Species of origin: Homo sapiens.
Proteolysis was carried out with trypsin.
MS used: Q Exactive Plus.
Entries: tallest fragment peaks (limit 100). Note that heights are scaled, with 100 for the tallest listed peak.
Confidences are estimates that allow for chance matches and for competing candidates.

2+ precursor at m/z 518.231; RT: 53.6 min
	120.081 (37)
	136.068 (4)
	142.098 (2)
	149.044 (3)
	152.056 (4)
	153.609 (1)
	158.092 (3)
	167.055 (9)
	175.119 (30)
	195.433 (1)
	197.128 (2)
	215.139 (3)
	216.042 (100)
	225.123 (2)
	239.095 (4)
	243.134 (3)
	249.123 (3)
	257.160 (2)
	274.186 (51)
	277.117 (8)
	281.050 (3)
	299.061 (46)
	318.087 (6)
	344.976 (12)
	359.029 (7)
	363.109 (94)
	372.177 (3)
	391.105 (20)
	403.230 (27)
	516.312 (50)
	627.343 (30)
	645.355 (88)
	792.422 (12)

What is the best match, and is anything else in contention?
Y[+79.9663]FELEVR
Assignment confidence: secure, 99%
Other candidates: none in contention

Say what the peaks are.
y1 (175.12), y2 (274.19), y3 (403.23), y4 (516.31), y5 (645.36), y6 (792.42), b2 (391.11), y1-NH3 (158.09), y2-NH3 (257.16), y5-H2O (627.34), a1 (216.04), a2 (363.11), int EL-CO (215.14), int EL-H2O (225.12), int EL (243.13), int FE-CO (249.12), int FE (277.12), int ELE (372.18), imm F (120.08)

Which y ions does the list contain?
y1, y2, y3, y4, y5 and y6.

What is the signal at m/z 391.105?
The peak at m/z 391.105 is b2: the first 2 residues (YF), charge 1+.

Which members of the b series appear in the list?
b2.

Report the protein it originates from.
Protein scribble homolog (SCRIB, Q14160), residues 1360 to 1366.